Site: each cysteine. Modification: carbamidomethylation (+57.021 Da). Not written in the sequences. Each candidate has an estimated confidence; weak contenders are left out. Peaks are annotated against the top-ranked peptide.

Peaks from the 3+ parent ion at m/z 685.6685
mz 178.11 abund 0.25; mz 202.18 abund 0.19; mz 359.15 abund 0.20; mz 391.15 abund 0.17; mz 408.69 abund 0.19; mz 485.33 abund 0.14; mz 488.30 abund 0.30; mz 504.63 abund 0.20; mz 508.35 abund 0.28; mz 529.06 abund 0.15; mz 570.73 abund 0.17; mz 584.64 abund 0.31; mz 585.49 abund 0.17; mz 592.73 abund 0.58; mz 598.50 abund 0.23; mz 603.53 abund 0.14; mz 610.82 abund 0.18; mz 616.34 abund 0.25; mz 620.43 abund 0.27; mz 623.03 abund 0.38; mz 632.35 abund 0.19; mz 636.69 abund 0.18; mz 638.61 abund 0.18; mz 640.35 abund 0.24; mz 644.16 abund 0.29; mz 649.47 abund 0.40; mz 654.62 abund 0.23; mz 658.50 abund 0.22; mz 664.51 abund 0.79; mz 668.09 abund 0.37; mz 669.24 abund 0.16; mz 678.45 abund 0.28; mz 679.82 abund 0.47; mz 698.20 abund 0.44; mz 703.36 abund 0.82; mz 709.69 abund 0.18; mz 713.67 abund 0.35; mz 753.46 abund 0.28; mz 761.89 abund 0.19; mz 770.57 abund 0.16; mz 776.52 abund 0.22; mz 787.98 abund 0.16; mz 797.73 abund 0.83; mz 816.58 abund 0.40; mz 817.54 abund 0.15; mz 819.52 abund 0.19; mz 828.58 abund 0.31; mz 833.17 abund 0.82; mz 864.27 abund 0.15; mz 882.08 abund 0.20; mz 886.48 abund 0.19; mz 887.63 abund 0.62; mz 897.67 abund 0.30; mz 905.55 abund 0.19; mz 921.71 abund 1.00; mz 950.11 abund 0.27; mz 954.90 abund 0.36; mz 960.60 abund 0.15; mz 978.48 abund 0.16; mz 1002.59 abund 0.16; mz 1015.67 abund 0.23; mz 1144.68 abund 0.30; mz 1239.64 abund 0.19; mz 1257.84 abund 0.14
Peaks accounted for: y6 = 703.36; y8 = 887.63; prec-H2O^3 = 679.82; y12^2 = 698.20; y7 = 816.58; b12-H2O^2 = 668.09; b10^2 = 584.64; y4 = 488.30; y10 = 1144.68; b16^2 = 897.67; y9^2 or y13^3 = 508.35; b11^2 or y11-H2O^2 = 620.43; y5 = 616.34; y9 = 1015.67; y3 = 359.15; y13^2 = 761.89; b11 = 1239.64; y7 isotope = 817.54; y11 = 1257.84
First choice: MDQASQHLEQAISKEPSR - confident, 99%
PTMs: none
Calculated mass: 2053.9851 Da
Share of listed intensity explained: 33%
Measured neutral mass: 2053.984 Da
Residues whose order the peaks leave open: M1-S5, S17-R18

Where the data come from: Sample conditions: run type: fraction series; organism: Candidatus Nanohaloarchaeum antarcticus with Halorubrum lacusprofundi (enrichment co-culture); material: cells (whole cell protein extract); extract: SDS-PAGE gel slice, in-gel trypsin digest; fraction: gel slice 175-315 kDa. The digesting enzyme was trypsin. MS/MS acquired on Orbitrap Fusion Lumos. MS2 resolution: low (0.5 m/z tolerance).